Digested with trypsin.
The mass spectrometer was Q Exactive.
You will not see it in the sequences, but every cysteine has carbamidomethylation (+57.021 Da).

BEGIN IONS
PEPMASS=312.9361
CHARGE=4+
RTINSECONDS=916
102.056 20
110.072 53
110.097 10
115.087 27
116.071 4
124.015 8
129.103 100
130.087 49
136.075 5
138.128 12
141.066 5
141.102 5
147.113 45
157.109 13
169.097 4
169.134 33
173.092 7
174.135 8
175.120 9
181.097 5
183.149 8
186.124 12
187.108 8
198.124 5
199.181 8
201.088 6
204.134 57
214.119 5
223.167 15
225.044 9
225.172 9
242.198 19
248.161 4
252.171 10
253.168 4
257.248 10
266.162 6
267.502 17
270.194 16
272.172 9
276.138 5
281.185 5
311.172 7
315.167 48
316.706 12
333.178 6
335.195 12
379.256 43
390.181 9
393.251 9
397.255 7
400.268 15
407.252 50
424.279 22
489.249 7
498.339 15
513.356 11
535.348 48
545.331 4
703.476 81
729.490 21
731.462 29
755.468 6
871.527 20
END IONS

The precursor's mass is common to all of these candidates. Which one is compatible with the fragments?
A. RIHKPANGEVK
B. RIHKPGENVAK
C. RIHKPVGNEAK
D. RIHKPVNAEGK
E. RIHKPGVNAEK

Answer: D (RIHKPVNAEGK). Matched b and y fragment ions: 5 for A, 5 for B, 6 for C, 8 for D and 5 for E.

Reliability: 0.99
Fragment matches: 102.06 is imm. E; 110.07 is imm. H; 129.10 is y1-H2O; 130.09 is y1-NH3; 147.11 is y1; 173.09 is int AE-CO; 186.12 is y2-H2O; 187.11 is y2-NH3; 201.09 is int AE; 204.13 is y2; 214.12 is int VN; 242.20 is a2; 253.17 is b2-NH3; 266.16 is int HK; 270.19 is b2; 311.17 is int PVN; 315.17 is y3-H2O; 316.71 is b5++; 333.18 is y3; 379.26 is a3; 407.25 is b3; 535.35 is b4; 703.48 is a6; 731.46 is b6